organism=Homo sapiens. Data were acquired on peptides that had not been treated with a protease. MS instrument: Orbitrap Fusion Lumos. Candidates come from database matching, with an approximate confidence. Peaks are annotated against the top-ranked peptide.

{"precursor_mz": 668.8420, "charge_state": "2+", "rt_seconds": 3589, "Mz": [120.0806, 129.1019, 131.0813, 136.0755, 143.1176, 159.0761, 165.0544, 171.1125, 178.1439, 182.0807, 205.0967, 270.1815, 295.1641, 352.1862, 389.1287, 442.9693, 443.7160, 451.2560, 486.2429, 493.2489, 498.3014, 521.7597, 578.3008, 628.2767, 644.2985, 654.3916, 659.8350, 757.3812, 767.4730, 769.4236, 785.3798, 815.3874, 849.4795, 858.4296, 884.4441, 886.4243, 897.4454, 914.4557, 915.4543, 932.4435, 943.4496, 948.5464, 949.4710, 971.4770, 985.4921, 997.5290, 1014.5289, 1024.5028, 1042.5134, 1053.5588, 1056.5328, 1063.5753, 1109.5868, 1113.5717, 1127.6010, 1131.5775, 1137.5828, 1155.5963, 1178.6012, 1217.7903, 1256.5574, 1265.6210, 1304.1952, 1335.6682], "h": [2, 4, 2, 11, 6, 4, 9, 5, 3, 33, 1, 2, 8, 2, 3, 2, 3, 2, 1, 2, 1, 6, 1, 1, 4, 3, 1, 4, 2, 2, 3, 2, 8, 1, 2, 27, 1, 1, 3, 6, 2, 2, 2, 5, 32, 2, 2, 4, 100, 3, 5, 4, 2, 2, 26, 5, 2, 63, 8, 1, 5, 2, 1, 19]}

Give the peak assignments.
b10	1042.5134
b11	1155.5963
y1	182.0807
b9	985.4921
b8	886.4243
a11	1127.6010
imm Y	136.0755
y10	1178.6012
y2	295.1641
y7	849.4795
b10^2	521.7597
int(GL-CO)	143.1176
int(GL)	171.1125
b10-H2O	1024.5028
b6	644.2985
b7	757.3812
y9	1063.5753
b2	159.0761
b8^2	443.7160
b4	389.1287
y4	451.2560
y8	948.5464
y3	352.1862
b9^2	493.2489
b11-H2O	1137.5828
a2	131.0813
int(VGL)	270.1815
a8	858.4296
b11^2	578.3008
int(VRIE)	498.3014
precursor-H2O^2	659.8350

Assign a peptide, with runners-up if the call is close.
ASDDVRIEVGLY (confident, 99%)